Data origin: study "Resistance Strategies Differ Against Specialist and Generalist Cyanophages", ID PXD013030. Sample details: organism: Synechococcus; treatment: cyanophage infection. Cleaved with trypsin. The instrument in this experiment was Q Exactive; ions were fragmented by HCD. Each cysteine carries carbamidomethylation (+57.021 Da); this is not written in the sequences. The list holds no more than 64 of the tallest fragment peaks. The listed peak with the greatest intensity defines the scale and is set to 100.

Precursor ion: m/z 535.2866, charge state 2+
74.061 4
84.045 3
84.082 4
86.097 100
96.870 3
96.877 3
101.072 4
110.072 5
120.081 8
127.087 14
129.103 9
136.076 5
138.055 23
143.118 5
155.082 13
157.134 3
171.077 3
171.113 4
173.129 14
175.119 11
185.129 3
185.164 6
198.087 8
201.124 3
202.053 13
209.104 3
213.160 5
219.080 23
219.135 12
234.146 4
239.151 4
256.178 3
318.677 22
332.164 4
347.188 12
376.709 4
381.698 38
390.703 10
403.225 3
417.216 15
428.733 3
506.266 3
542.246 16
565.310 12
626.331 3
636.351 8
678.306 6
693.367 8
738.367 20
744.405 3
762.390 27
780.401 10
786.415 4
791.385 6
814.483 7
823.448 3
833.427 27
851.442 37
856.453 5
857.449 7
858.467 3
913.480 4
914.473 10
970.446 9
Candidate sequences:
* HALATAAGSAIS	very strong, 99%
Modifications: none; Molecular formula: C45H76N14O16; Calculated monoisotopic mass: 1068.5564 Da; Matched intensity: 54%; Bond coverage: 6 of 11
Peak assignments: 74.06: immonium T | 86.10: immonium L/I | 110.07: immonium H | 157.13: internal AL-CO | 185.13: internal AL | 201.12: y2-H2O | 209.10: b2 | 219.14: y2 | 318.68: b7^2 | 347.19: b8^2 | 381.70: b9-H2O^2 | 390.70: b9^2 | 417.22: b10-H2O^2 | 565.31: b6 | 636.35: b7 | 693.37: b8 | 762.39: b9-H2O | 780.40: b9 | 823.45: a10 | 833.43: b10-H2O | 851.44: b10